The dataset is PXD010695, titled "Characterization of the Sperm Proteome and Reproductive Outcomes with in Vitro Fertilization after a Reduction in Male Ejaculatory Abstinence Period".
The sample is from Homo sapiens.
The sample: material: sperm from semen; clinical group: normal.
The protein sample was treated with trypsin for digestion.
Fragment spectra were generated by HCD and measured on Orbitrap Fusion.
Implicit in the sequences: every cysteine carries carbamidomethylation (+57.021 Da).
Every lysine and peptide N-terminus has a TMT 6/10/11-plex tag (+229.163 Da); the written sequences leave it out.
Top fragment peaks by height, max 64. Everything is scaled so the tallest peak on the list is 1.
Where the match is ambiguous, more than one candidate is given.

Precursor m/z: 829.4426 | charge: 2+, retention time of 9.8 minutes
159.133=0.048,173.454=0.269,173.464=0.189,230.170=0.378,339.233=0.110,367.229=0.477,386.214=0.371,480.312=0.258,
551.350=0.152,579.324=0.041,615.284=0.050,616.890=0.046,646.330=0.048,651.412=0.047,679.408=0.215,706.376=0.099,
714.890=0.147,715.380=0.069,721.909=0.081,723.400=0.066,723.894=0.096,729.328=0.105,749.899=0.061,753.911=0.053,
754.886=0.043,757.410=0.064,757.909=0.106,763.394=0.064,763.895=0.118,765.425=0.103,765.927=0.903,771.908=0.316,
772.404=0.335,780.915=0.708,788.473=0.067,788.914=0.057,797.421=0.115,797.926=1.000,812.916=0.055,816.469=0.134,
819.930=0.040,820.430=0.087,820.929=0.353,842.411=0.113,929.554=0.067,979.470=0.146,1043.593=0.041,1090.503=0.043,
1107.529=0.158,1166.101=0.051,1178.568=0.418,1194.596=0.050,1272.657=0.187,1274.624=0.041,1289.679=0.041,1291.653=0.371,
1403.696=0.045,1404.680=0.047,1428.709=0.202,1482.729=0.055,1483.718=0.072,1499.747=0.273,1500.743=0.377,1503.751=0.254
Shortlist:
  HLAQHLNNDRNP: 99%
Modified residues: only the fixed ones
Elemental formula: C67[13C]4H113N24[15N]O21
Monoisotopic mass: 1656.8647 Da
Mass error: +3.6 ppm
Matched intensity: 50%
Backbone bonds with an ion: 11 of 11
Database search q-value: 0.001
Protein match: Semenogelin-1 (SEMG1, P04279)
Peptide ends: one end was not made by the enzyme
Order taken from the database: none
Labelled peaks:
whole tag 230.170
a1 339.233
b1 367.229
y3 386.214
b2 480.312
b3 551.350
b8^2+ 579.324
y5 615.284
y11^2+ 646.330
a4 651.412
b4 679.408
b10-NH3^2+ 706.376
b10^2+ 714.890
y6 729.328
b11-NH3^2+ 763.394
b11-NH3^2+ isotope 763.895
b11^2+ 771.908
b11^2+ isotope 772.404
a5 788.473
b5 816.469
parent-H2O^2+ 820.430
parent-NH3^2+ 820.929
y7 842.411
b6 929.554
y8 979.470
b7 1043.593
y9-NH3 1090.503
y9 1107.529
y10 1178.568
b9 1272.657
y11-NH3 1274.624
y11 1291.653